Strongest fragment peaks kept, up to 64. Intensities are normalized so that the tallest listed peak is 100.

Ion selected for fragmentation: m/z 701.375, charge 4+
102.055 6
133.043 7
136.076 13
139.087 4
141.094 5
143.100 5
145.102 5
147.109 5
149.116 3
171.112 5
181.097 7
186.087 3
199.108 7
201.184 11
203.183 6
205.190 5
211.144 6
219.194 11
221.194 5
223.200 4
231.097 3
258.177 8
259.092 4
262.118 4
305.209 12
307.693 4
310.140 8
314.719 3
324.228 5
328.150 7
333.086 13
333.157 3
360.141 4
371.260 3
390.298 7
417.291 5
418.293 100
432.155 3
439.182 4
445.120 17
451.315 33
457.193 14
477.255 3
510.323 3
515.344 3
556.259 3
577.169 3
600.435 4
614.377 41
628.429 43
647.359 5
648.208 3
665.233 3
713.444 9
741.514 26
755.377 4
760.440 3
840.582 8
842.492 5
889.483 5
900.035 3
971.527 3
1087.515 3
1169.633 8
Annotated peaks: {"y1": 451.32, "y2": 614.38, "y2 2+": 307.69, "y3": 713.44, "y4": 842.49, "y5": 971.53, "y7": 1169.63, "b1": 418.29, "b2": 515.34, "b3": 628.43, "b4": 741.51, "b5": 840.58, "a1": 390.30, "a3": 600.44, "internal PT-CO": 171.11, "internal PT-H2O": 181.10, "internal NA": 186.09, "internal PT": 199.11, "internal PL": 211.14, "internal TE": 231.10, "internal EE": 259.09, "internal FN": 262.12, "internal EPT-H2O": 310.14, "internal PLI": 324.23, "internal EPT": 328.15, "internal C[Carbamidomethyl]GD": 333.09, "internal FNA": 333.16, "internal TEE": 360.14, "internal VC[Carbamidomethyl]GD": 432.16, "internal EPTE": 457.19, "internal PTEEV": 556.26, "immonium E": 102.06, "immonium C(cam)": 133.04, "immonium Y": 136.08, "tag ion": 305.21}
Best match: [iTRAQ8plex]-IPLIVC[Carbamidomethyl]GDFNAEPTEEVYK[iTRAQ8plex] (secure)
Modifications: an iTRAQ 8-plex tag on the N-terminus, carbamidomethylation on C6 and an iTRAQ 8-plex tag on K19
Chemical formula: C113[13C]14H200N28[15N]2O38S
Matched intensity: 75%
Backbone bonds with an ion: 11 of 18
Residues the ladder does not order: C6-E12, P13-T14

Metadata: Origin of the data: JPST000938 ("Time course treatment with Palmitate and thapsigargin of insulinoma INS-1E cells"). The material is from Rattus rattus. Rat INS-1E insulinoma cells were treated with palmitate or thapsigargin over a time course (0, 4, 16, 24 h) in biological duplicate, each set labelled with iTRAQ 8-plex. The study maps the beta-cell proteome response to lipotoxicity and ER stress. Sample details: material: INS-1E insulinoma cells; strain: INS-1E. Protease used: trypsin. Mass spectrometer LTQ Orbitrap Velos, fragmentation HCD.